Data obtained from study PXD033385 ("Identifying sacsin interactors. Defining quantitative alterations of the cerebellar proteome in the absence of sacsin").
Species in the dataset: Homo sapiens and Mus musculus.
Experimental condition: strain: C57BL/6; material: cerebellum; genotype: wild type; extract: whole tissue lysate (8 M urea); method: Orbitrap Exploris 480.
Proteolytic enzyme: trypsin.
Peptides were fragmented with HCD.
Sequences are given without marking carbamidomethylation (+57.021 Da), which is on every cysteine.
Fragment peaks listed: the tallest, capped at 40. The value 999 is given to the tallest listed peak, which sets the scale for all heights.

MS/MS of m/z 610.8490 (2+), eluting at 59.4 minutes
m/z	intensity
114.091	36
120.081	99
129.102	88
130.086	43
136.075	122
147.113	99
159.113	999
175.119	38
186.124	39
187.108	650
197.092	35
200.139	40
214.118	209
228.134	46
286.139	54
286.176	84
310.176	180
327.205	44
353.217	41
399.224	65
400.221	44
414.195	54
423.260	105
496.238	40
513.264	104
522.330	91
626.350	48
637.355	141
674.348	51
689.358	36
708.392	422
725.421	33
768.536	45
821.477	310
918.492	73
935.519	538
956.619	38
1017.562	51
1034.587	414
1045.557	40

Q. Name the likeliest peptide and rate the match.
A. SVVNLADVIYK
Estimated confidence: 99%
Other contenders: none

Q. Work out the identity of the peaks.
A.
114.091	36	none
120.081	99	none
129.102	88	y1-H2O
130.086	43	y1-NH3
136.075	122	immonium Y
147.113	99	y1
159.113	999	a2
175.119	38	none
186.124	39	int. VN-CO
187.108	650	b2
197.092	35	none
200.139	40	int. NL-CO
214.118	209	int. VN
228.134	46	int. NL
286.139	54	int. ADV
286.176	84	b3
310.176	180	y2
327.205	44	int. VNL
353.217	41	none
399.224	65	int. LADV
400.221	44	b4
414.195	54	int. NLAD
423.260	105	y3
496.238	40	none
513.264	104	none
522.330	91	y4
626.350	48	none
637.355	141	y5
674.348	51	none
689.358	36	none
708.392	422	y6
725.421	33	none
768.536	45	none
821.477	310	y7
918.492	73	y8-NH3
935.519	538	y8
956.619	38	none
1017.562	51	y9-NH3
1034.587	414	y9
1045.557	40	none